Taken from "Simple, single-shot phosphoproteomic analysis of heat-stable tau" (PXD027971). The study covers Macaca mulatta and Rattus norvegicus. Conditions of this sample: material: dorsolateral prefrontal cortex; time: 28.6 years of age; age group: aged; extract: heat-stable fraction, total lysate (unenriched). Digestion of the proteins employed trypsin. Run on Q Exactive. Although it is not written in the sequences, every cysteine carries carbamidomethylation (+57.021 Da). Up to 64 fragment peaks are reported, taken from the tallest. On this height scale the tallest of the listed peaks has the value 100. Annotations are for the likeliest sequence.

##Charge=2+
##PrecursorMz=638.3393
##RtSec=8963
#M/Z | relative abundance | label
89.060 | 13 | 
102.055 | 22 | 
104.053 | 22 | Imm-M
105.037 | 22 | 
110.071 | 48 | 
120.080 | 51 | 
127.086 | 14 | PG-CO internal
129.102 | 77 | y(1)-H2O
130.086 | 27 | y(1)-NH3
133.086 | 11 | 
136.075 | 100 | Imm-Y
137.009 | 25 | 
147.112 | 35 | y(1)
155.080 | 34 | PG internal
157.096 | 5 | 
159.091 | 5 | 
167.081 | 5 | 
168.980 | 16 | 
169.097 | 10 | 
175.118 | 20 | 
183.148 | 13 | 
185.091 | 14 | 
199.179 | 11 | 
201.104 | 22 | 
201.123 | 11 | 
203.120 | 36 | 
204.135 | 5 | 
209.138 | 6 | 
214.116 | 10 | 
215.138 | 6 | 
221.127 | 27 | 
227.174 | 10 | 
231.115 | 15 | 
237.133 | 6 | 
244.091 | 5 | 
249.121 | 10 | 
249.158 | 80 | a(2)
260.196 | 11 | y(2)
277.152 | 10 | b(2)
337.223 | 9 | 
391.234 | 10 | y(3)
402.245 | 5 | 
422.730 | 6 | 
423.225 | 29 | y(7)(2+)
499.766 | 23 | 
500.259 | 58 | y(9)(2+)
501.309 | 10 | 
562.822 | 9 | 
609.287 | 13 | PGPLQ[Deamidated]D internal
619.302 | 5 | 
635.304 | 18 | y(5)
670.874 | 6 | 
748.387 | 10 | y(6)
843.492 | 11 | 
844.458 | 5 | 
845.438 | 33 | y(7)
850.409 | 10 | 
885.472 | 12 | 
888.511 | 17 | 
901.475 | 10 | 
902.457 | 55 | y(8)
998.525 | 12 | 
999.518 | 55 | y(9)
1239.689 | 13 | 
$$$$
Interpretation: YLPGPLQ[Deamidated]DMLK
Confidence: almost certain
Molecular formula: C59H94N12O17S | Monoisotopic mass: 1274.6581 Da | Precursor mass error: +4.7 ppm | Intensity explained: 52% | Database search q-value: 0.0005 | Species: Macaca mulatta